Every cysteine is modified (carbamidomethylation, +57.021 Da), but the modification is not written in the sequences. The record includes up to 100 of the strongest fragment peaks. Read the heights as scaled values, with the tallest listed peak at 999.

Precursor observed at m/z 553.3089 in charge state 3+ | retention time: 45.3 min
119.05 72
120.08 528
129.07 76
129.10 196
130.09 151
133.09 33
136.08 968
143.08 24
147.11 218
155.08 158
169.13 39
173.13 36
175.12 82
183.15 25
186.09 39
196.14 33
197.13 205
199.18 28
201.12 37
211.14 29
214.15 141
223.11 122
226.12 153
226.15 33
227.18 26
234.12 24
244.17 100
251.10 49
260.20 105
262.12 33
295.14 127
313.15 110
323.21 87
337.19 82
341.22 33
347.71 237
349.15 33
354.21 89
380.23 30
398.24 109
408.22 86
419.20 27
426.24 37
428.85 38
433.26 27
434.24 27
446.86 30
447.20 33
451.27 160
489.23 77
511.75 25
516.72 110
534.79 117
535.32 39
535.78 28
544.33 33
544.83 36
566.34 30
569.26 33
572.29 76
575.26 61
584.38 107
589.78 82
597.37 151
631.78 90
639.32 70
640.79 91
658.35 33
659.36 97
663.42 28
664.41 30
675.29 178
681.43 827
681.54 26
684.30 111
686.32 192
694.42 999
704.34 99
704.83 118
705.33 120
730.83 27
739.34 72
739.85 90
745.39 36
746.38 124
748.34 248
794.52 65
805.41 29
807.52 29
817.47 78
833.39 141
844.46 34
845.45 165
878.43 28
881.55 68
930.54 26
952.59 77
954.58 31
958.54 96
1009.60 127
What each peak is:
120.08	immonium F
129.10	y1-H2O
130.09	y1-NH3
136.08	immonium Y
147.11	y1
214.15	a2
226.15	y2-H2O
244.17	y2
323.21	PPK internal
347.71	y6(2+)
349.15	YGQ internal
354.21	y3-H2O
447.20	GQNF internal
451.27	PPKQ internal
572.29	b5-H2O
597.37	y5
686.32	b6-H2O
694.42	y6
704.34	b6
807.52	y7
833.39	b7-H2O
954.58	y8
Sequence: QIYGQNFIPPKQPK, high, 90%
PTMs: none
Error: +3.7 ppm
Bonds covered: 6 of 13
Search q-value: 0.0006
Measured neutral mass: 1656.905 Da
Order taken from the database: Q1-N6, P10-Q12

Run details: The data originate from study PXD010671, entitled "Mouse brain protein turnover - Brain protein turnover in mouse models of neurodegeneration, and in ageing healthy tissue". Taxon: Mus musculus. Sample conditions: medium: heavy lysine (13C6-lysine) diet. Proteins were digested with trypsin. Acquisition: HCD on Q Exactive.